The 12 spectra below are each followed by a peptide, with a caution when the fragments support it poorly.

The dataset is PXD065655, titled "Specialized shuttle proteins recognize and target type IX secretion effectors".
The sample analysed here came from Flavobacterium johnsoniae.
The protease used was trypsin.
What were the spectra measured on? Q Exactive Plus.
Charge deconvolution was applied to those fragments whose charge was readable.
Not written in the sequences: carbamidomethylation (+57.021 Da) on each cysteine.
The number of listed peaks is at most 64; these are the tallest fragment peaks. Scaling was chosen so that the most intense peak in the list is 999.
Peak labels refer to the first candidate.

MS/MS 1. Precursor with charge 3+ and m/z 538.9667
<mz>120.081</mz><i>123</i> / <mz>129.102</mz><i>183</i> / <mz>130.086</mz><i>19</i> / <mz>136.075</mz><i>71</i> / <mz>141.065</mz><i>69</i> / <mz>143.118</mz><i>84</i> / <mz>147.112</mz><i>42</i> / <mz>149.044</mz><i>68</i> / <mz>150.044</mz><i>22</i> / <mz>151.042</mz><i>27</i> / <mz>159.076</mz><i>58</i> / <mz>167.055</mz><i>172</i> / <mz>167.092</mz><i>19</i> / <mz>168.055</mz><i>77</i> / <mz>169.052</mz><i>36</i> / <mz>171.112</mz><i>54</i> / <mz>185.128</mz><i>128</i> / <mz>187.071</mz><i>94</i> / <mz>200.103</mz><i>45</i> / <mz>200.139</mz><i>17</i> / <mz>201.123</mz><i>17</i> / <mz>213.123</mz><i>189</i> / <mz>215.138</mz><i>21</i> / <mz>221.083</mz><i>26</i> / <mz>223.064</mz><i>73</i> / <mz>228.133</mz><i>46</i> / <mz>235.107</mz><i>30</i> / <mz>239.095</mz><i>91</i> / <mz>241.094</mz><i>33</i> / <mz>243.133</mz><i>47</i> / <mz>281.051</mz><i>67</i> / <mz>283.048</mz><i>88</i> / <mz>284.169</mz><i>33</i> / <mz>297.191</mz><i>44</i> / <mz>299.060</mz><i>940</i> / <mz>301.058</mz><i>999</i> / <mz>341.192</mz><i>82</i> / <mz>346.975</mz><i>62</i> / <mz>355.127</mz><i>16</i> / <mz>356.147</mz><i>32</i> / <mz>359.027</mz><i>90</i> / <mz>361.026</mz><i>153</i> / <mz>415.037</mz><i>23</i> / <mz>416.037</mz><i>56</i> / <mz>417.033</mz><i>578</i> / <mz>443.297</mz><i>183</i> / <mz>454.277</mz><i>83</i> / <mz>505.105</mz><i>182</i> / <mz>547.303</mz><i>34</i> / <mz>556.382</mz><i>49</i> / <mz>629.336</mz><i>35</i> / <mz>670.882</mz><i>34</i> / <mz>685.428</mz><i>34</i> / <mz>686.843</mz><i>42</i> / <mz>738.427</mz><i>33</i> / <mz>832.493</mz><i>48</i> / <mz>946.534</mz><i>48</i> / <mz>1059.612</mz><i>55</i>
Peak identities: 147.112 y1, 443.297 y4, 556.382 y5, 685.428 y6, 832.493 y7, 946.534 y8, 1059.612 y9, 187.071 b2, 129.102 y1-18, 130.086 y1-17, 670.882 y12-17^2+, 159.076 a2, 120.081 Imm-F
Shortlist: {"ADAQGILNFEIPAKK": "90%"}
Explained intensity: 16%

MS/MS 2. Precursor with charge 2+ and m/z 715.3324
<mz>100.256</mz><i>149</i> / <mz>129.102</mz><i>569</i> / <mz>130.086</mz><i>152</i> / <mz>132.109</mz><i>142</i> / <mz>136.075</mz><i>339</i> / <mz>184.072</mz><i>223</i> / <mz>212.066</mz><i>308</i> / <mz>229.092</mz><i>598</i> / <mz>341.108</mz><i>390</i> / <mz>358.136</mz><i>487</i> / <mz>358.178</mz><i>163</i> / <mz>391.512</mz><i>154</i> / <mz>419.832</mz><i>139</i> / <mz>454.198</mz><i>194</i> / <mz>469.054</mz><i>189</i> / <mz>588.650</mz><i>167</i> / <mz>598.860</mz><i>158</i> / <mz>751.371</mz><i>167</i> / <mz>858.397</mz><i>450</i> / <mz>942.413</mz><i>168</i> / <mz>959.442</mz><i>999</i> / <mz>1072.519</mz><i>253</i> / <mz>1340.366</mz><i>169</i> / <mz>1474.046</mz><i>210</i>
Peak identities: 858.397 y7, 959.442 y8, 1072.519 y9, 229.092 b2, 358.136 b3, 129.102 y1-18, 130.086 y1-17, 942.413 y8-17, 212.066 b2-17, 341.108 b3-17, 454.198 b4-17, 136.075 Imm-Y
Shortlist: {"NNELTNSYEFAK": "90%"}
Explained intensity: 71%

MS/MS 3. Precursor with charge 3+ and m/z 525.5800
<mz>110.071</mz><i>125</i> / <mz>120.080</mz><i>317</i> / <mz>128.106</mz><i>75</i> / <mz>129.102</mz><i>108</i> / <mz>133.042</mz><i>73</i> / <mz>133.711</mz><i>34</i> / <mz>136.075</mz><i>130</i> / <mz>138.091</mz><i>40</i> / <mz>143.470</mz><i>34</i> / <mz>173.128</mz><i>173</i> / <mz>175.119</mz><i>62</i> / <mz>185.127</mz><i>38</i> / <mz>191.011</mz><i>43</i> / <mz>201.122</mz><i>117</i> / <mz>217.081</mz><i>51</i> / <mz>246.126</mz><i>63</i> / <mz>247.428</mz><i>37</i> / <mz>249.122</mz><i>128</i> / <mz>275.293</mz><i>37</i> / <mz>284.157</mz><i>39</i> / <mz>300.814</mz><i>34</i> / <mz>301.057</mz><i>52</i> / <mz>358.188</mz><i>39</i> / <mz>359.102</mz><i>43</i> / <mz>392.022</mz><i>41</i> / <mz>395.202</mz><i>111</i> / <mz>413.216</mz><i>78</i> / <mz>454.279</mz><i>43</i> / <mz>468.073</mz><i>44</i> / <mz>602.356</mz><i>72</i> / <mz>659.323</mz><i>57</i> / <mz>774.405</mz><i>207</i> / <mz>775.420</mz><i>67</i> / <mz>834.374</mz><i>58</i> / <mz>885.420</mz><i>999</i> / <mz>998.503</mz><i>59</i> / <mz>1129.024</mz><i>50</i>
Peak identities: 175.119 y1, 659.323 y5, 885.420 y7, 998.503 y8, 201.122 b2, 173.128 a2, 217.081 internal-TD, 110.071 Imm-H, 120.080 Imm-F, 133.042 Imm-C(cam)
Shortlist: {"VTDTCIPEHEAFR": "90%"}
Explained intensity: 54%

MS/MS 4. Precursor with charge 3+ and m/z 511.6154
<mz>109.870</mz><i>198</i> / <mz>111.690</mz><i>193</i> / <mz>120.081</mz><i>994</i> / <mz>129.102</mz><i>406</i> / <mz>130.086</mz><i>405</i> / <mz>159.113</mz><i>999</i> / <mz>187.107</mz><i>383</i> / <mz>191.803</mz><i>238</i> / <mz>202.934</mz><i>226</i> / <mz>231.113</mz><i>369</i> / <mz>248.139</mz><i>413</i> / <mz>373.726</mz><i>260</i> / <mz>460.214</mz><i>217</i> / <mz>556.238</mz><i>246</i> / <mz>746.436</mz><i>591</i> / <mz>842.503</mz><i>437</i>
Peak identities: 842.503 y8, 187.107 b2, 129.102 y1-18, 130.086 y1-17, 159.113 a2, 120.081 Imm-F
Shortlist: {"SVVSGFNPAVLIDSK": "60%"}

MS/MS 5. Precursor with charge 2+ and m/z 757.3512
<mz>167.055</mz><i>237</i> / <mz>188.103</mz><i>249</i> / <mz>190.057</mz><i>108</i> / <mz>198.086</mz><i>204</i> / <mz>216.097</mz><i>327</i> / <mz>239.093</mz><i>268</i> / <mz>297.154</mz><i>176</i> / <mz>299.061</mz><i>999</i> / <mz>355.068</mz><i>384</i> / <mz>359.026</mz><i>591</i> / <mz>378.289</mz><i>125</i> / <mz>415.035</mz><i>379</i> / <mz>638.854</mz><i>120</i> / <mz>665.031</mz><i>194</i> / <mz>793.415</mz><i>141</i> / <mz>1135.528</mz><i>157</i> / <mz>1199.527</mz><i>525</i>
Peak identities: 793.415 y8, 1199.527 y12, 216.097 b2, 198.086 b2-18, 297.154 b3-18, 188.103 a2
Shortlist: {"NTVGSM[+15.9949]DFGGSALNK": "60%"}

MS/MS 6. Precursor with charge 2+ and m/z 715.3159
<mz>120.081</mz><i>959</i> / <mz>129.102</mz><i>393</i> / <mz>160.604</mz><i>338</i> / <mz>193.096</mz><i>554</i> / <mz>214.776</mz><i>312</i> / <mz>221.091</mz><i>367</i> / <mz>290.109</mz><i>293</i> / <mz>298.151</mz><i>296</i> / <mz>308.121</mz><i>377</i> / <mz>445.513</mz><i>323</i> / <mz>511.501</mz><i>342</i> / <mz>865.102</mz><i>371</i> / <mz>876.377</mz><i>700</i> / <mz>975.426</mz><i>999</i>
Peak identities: 876.377 y7, 975.426 y8, 221.091 b2, 308.121 b3, 129.102 y1-18, 290.109 b3-18, 193.096 a2, 120.081 Imm-F
Shortlist: {"GYSFVENDQNEK": "90%"}
Explained intensity: 70%

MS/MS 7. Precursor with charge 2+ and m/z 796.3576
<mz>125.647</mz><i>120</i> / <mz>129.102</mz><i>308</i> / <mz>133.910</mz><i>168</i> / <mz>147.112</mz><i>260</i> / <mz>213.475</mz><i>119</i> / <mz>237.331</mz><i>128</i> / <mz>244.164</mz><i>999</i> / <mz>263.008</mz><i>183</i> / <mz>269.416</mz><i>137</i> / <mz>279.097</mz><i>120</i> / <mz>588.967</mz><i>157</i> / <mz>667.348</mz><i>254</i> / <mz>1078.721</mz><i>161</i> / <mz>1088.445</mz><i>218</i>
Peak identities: 147.112 y1, 244.164 y2, 667.348 y5, 1088.445 b9, 129.102 y1-18, 279.097 internal-DY
Shortlist: {"SYSSHTFDYPYPK": "90%"}
Explained intensity: 65%

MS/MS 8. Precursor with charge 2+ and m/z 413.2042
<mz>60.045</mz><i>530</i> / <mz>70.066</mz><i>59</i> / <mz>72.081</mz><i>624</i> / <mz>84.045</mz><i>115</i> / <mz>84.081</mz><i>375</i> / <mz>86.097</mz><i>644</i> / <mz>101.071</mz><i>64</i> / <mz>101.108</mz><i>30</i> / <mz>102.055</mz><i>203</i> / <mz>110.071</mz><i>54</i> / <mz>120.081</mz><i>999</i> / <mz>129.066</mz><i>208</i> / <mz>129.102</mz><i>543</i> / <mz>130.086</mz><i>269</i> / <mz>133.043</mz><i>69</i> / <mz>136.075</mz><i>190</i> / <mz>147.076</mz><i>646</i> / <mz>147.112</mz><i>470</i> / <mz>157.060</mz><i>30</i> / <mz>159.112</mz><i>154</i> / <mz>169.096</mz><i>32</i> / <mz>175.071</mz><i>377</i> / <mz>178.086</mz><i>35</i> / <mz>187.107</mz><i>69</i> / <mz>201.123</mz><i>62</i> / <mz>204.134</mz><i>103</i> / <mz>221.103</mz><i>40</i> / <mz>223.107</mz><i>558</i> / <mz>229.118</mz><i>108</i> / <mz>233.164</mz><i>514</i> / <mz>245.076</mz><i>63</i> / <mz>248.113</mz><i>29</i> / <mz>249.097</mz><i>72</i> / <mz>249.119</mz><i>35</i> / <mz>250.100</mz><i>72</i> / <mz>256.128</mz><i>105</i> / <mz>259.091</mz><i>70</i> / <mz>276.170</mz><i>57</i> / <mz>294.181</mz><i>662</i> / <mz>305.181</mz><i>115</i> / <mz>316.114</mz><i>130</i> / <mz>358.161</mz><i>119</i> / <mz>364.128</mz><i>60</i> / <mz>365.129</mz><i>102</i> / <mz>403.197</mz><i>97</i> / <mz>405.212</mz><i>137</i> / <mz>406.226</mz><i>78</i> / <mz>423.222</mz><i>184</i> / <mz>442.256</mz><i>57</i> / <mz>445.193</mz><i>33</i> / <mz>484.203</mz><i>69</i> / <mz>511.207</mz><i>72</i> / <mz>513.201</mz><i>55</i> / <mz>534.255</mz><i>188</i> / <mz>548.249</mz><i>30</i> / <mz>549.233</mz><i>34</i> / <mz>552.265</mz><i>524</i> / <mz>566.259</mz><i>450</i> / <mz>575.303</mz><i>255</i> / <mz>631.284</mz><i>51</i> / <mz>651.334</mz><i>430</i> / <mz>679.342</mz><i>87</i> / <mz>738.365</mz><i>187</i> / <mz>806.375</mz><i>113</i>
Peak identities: 147.112 y1, 294.181 y2, 423.222 y3, 552.265 y4, 651.334 y5, 738.365 y6, 175.071 b2, 129.102 y1-18, 130.086 y1-17, 276.170 y2-18, 405.212 y3-18, 534.255 y4-18, 157.060 b2-18, 256.128 b3-18, 60.045 a1, 147.076 a2, 159.112 internal-SV-28, 169.096 internal-SV-18, 187.107 internal-SV, 201.123 internal-VE-28, 229.118 internal-VE, 259.091 internal-EE, 358.161 internal-VEE, 445.193 internal-SVEE, 72.081 Imm-V, 84.045 Imm-E-18, 84.081 Imm-K-17, 101.108 Imm-K, 102.055 Imm-E, 120.081 Imm-F
Shortlist: {"SSVEEFK": "99%"}
Explained intensity: 64%

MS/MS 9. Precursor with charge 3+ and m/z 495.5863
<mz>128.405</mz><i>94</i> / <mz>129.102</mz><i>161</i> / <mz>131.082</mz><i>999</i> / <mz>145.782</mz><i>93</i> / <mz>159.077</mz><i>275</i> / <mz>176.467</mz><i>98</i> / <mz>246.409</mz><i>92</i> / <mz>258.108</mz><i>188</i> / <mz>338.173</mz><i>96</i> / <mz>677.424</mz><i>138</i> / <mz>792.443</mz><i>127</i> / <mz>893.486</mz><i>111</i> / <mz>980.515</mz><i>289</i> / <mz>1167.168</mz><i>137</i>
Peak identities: 677.424 y6, 792.443 y7, 893.486 y8, 980.515 y9, 159.077 b2, 129.102 y1-18, 131.082 a2
Shortlist: {"SASSTASTDTTLSKK": "90%"}
Explained intensity: 72%

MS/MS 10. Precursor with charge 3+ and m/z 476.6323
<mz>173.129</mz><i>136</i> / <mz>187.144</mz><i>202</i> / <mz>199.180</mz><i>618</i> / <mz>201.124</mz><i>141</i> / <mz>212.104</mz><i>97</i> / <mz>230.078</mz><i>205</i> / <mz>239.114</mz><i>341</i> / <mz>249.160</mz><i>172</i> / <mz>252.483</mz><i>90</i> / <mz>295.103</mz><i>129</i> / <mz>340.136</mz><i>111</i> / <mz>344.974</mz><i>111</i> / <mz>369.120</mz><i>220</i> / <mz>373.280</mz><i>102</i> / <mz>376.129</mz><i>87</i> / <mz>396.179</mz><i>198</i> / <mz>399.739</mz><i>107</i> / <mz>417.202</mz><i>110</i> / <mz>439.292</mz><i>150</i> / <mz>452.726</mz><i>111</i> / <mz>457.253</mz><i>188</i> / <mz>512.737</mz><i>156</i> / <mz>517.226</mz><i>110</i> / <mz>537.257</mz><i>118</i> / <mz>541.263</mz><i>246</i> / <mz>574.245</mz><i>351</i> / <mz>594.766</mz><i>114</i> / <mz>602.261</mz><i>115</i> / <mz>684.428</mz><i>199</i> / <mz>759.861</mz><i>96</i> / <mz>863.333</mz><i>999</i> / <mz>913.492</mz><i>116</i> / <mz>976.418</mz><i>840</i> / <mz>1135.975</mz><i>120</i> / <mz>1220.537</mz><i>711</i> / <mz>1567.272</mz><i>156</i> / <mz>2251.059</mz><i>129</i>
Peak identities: 373.280 y3, 187.144 y3^2+, 201.124 b2, 173.129 a2
Shortlist: {"VTIAVGTDLGKLLK": "60%"}

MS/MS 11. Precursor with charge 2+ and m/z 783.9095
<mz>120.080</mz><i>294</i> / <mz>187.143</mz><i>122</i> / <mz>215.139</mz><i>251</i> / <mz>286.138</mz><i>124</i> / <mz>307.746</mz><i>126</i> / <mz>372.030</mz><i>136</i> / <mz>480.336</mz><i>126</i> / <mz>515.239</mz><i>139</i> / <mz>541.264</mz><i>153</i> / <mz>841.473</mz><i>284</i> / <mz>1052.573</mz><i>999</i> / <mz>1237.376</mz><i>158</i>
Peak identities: 841.473 y8, 1052.573 y10, 515.239 b5
Shortlist: {"IDANTPNPNAGLIEK": "60%"}

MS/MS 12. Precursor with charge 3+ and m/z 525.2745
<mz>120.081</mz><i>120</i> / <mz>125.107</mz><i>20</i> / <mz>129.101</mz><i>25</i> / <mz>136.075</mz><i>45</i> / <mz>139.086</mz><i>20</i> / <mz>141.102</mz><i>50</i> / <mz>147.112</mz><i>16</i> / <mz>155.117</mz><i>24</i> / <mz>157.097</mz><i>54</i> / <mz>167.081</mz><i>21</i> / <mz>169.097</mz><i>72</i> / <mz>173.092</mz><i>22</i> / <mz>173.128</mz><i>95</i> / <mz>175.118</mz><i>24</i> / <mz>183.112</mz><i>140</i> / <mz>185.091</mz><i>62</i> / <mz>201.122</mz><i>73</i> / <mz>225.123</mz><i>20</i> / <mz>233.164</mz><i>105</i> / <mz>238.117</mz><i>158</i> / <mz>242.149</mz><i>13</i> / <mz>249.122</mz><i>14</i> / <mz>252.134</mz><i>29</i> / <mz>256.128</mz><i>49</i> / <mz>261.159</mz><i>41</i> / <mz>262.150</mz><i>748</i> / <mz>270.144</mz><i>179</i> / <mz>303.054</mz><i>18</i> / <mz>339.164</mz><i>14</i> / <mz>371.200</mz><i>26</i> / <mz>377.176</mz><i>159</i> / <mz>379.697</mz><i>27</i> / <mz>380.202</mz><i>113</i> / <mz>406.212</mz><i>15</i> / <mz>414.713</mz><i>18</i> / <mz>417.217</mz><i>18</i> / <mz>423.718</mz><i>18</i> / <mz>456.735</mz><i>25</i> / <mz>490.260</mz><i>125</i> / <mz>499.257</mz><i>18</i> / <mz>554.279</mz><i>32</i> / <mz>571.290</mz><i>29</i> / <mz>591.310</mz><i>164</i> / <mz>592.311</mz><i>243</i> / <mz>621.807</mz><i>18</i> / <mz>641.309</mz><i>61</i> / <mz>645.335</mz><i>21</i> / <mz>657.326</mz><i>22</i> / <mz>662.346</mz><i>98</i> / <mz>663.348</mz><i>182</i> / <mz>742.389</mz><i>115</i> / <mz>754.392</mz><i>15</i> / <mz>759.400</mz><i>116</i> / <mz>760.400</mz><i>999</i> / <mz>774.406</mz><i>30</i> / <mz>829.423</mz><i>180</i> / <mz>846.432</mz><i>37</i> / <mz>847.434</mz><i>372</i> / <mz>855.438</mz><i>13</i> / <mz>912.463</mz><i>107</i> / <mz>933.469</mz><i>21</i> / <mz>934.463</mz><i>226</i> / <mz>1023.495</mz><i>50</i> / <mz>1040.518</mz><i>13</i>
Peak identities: 175.118 y1, 417.217 y4, 554.279 y5, 641.309 y6, 754.392 y7, 855.438 y8, 912.463 y9, 456.735 y9^2+, 1040.518 y10, 571.290 y11^2+, 621.807 y12^2+, 657.326 y13^2+, 261.159 b2, 662.346 b6, 1023.495 y10-17, 233.164 a2, 120.081 Imm-F
Shortlist: {"IFATTQGTLSHANGR": "90%"}
Explained intensity: 13%